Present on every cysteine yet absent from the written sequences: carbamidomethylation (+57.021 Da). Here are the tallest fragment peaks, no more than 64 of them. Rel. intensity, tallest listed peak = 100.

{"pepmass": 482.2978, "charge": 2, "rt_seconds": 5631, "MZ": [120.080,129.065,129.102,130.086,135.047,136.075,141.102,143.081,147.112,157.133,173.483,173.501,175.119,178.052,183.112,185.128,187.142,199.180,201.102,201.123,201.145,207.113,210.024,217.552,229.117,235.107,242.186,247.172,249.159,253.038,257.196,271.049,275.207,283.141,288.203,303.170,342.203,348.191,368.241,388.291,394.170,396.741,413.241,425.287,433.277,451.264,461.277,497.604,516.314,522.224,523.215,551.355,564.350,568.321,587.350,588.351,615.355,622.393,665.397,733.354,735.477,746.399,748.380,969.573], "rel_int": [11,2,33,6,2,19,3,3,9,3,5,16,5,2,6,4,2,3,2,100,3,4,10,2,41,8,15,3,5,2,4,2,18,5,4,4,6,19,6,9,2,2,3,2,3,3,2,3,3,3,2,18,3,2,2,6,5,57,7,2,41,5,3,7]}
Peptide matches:
  DLIAYLKK (0.99)
Molecular formula: C46H78N10O12
Error: +1.0 ppm
Intensity explained: 71%
Neutral mass: 962.581 Da
Specificity: one end was not made by the enzyme
Annotated peaks:
m/z 147.112: y1 +K
m/z 275.207: y2 +K
m/z 388.291: y3 +L
m/z 551.355: y4 +Y
m/z 622.393: y5 +A
m/z 735.477: y6 +I
m/z 368.241: y6 2+
m/z 229.117: b2 +DL
m/z 342.203: b3 +I
m/z 413.241: b4 +A
m/z 129.102: y1-H2O
m/z 130.086: y1-NH3
m/z 257.196: y2-H2O
m/z 201.123: a2
m/z 157.133: internal-IA-CO
m/z 185.128: internal-IA
m/z 207.113: internal-AY-CO
m/z 235.107: internal-AY
m/z 242.186: internal-LK
m/z 348.191: internal-IAY
m/z 461.277: internal-LIAY
m/z 136.075: imm(Y)

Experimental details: The sample is from Mus musculus. enzyme=trypsin. How were the spectra acquired? On Orbitrap Fusion Lumos, using HCD.